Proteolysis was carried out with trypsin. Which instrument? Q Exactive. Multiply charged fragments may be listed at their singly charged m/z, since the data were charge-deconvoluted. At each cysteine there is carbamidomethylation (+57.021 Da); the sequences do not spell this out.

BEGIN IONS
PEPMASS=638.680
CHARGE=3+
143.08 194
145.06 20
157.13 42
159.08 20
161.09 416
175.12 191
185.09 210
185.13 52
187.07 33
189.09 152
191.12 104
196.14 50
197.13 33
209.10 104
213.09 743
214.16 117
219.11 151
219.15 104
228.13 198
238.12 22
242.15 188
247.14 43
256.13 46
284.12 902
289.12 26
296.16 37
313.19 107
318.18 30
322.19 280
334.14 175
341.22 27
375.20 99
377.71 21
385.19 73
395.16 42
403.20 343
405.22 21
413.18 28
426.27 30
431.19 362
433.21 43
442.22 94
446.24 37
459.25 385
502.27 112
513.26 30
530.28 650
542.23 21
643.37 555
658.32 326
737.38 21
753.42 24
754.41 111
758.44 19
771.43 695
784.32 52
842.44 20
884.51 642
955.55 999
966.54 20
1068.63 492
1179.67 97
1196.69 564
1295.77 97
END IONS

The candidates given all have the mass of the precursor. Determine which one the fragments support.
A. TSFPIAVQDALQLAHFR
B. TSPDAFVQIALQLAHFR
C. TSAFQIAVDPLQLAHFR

The peptide is TSPDAFVQIALQLAHFR (B).

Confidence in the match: 0.99
Assigned peaks:
955.55 y8
284.12 int(PDA)
213.09 int(PD)
771.43 y6
530.28 y4
884.51 y7
1196.69 y10
643.37 y5
1068.63 y9
161.09 a2
459.25 y3
431.19 int(PDAF)
658.32 int(PDAFVQ)
322.19 y2
185.09 int(SP)
228.13 int(VQ)
175.12 y1
242.15 int(QI)
334.14 int(DAF)
189.09 b2
219.11 int(AF)
214.16 int(QI-28)
754.41 y6-17
313.19 int(QIA)
209.10 int(AH)
191.12 int(AF-28)
219.15 int(FV-28)
375.20 int(FVQ)
1295.77 y11
1179.67 y10-17
442.22 y3-17
185.13 int(IA)
247.14 int(FV)
433.21 int(DAFV)
157.13 int(IA-28)
446.24 int(AFVQ)
187.07 int(DA)
426.27 int(QIAL)
318.18 int(AFV)
513.26 y4-17
341.22 int(VQI)
377.71 y6-17(2+)
159.08 int(DA-28)